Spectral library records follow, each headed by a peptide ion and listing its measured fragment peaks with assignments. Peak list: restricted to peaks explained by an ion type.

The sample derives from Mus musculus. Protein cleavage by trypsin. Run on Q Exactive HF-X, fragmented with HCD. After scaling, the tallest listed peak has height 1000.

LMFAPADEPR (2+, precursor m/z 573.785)
[84.045,85] [imm E-H2O] [86.097,1000] [imm L/I]
[120.081,583] [imm F] [217.137,453] [a2]
[245.132,313] [b2] [272.171,245] [y2]
[342.668,207] [y6²⁺] [392.201,106] [b3]
[684.328,452] [y6] [755.368,125] [y7]
[902.434,275] [y8]
P(correct): 0.99

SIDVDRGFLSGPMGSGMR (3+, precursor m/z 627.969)
[173.129,1000] [a2] [175.119,129] [y1]
[177.102,299] [int. GF-CO] [201.124,249] [b2]
[205.098,117] [int. GF] [316.150,66] [b3]
[363.179,40] [y3] [368.167,195] [y7²⁺]
[450.210,58] [y4] [507.234,377] [y5]
[638.273,191] [y6] [676.831,76] [y13²⁺]
[735.329,234] [y7] [783.880,169] [y15²⁺]
[792.348,159] [y8] [841.393,823] [y16²⁺]
[879.380,207] [y9] [890.435,169] [b8]
[975.522,57] [a9] [1003.522,82] [b9]
[1090.547,54] [b10] [1147.573,111] [b11]
P(correct): 0.99

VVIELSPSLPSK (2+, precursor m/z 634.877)
[129.102,938] [y1-H2O] [147.113,456] [y1]
[171.149,975] [a2] [199.144,1000] [b2]
[201.124,288] [int. LS] [215.139,347] [int. IE-CO]
[243.133,469] [int. IE] [312.227,157] [b3]
[331.198,763] [y3] [342.204,108] [int. VIE]
[441.271,138] [b4] [444.280,51] [y4]
[628.367,386] [y6] [715.399,352] [y7]
[828.482,325] [y8] [939.514,66] [y9-H2O]
[957.523,278] [y9] [1070.609,294] [y10]
P(correct): 0.99